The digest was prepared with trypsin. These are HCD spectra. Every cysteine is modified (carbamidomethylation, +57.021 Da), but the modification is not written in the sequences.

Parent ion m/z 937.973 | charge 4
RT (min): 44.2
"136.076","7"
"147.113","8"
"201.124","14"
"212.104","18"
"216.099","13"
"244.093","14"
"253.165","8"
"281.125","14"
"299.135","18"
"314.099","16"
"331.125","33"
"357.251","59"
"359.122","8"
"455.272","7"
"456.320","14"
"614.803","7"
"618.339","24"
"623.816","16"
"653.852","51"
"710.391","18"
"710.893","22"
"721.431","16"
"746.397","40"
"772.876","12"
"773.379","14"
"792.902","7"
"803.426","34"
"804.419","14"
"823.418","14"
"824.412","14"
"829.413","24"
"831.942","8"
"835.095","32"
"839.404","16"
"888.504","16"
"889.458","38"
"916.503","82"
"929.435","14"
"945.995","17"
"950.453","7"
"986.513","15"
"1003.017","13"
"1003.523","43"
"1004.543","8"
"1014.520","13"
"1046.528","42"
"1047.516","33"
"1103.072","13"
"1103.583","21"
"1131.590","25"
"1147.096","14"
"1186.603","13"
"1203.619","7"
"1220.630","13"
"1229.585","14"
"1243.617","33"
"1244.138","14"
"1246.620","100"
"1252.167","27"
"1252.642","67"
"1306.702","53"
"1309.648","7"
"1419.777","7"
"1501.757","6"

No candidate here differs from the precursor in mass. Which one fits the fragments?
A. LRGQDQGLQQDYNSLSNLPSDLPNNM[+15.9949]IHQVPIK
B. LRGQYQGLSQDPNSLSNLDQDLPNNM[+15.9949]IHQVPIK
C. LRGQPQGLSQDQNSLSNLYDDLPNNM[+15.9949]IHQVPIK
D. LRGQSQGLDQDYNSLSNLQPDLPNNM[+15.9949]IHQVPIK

Option B. b and y ions matched in the spectrum: 10 for A, 29 for B, 9 for C and 10 for D.

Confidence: 0.99
Explained peaks: immonium Y = 136.076 | y1+ = 147.113 | int(LS) = 201.124 | int(PN) = 212.104 | int(SQ) = 216.099 | int(QD) = 244.093 | b2-NH3+ = 253.165 | int(PNS-H2O) = 281.125 | int(PNS) = 299.135 | int(SQD) = 331.125 | y3+ = 357.251 | int(DQD) = 359.122 | b4+ = 455.272 | y4+ = 456.320 | b11-H2O++ = 614.803 | b5+ = 618.339 | b11++ = 623.816 | y11++ = 653.852 | y12++ = 710.391 | y12++ 13C = 710.893 | y6+ = 721.431 | b6+ = 746.397 | b14++ = 772.876 | b14++ 13C = 773.379 | b7+ = 803.426 | y14-NH3++ = 823.418 | b15++ = 829.413 | y14++ = 831.942 | y22+++ = 835.095 | a8+ = 888.504 | y15++ = 889.458 | b8+ = 916.503 | y16++ = 945.995 | b18++ = 986.513 | y17++ = 1003.017 | b9+ = 1003.523 | y18++ = 1046.528 | y19++ = 1103.072 | y19++ 13C = 1103.583 | b10+ = 1131.590 | y21++ = 1203.619 | b11-NH3+ = 1229.585 | y22-NH3++ = 1243.617 | b11+ = 1246.620 | y11+ = 1306.702 | y23++ = 1309.648 | y12+ = 1419.777